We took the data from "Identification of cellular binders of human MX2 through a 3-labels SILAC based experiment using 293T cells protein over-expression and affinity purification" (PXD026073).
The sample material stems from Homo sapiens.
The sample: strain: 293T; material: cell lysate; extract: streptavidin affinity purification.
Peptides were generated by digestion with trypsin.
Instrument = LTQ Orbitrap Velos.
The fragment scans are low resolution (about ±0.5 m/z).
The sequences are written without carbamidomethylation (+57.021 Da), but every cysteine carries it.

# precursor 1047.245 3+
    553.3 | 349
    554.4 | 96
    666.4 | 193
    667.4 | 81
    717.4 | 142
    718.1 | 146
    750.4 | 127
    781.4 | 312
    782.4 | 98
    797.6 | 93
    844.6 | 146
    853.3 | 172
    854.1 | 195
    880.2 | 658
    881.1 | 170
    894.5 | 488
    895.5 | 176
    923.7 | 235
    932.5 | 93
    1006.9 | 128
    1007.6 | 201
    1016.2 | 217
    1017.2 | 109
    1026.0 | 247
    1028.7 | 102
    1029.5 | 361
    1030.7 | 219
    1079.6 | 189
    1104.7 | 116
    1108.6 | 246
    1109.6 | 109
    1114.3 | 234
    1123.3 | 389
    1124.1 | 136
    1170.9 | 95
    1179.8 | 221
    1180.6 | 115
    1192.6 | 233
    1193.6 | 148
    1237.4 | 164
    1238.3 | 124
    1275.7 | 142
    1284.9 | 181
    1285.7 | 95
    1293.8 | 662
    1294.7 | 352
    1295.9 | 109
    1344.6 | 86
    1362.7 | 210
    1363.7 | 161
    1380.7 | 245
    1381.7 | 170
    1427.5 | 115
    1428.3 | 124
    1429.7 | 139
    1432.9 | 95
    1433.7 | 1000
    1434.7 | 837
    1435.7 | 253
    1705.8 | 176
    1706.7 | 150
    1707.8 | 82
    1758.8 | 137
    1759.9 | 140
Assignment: unassigned
Precursor neutral mass: 3138.713 Da